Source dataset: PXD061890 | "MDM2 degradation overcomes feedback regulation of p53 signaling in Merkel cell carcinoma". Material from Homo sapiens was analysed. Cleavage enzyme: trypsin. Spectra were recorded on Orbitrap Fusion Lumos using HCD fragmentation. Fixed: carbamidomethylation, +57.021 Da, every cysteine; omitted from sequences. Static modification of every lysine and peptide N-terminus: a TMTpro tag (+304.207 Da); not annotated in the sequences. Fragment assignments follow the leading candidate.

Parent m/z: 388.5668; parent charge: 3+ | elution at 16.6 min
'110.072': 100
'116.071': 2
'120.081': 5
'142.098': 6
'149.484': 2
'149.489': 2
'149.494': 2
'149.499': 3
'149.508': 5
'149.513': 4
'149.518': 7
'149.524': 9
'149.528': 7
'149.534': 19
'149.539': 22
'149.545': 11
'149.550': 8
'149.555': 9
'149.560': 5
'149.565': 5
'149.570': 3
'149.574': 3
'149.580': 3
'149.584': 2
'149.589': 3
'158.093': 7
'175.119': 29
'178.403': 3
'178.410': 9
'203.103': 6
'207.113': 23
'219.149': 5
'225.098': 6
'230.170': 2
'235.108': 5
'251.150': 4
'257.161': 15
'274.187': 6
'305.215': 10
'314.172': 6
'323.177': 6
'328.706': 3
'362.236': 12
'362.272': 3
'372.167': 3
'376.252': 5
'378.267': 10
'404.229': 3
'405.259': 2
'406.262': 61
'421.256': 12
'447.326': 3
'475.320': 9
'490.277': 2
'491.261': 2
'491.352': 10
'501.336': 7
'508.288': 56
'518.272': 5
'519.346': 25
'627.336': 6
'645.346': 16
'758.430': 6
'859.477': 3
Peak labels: {"imm. H": 110.072, "imm. F": 120.081, "y1-17": 158.093, "y1": 175.119, "int(SF-28)": 207.113, "int(HS)": 225.098, "int(SF)": 235.108, "int(LH)": 251.150, "y2-17": 257.161, "y2": 274.187, "intact tag": 305.215, "y5-18^2+": 314.172, "y5^2+": 323.177, "b3^2+": 328.706, "int(HSF)": 372.167, "a1": 378.267, "y3-17": 404.229, "b1": 406.262, "y3": 421.256, "y4-18": 490.277, "y4-17": 491.261, "a2": 491.352, "b2-18": 501.336, "y4": 508.288, "b2": 519.346, "y5-18": 627.336, "y5": 645.346, "y6": 758.430}
Candidates, best first:
1) TLHSFVR - high
Molecular formula: C47[13C]7H87N13[15N]2O13
Monoisotopic mass: 1162.6783 Da
Explained intensity: 68%
Backbone bonds with an ion: 6 of 6
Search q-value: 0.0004
Precursor neutral mass: 1162.679 Da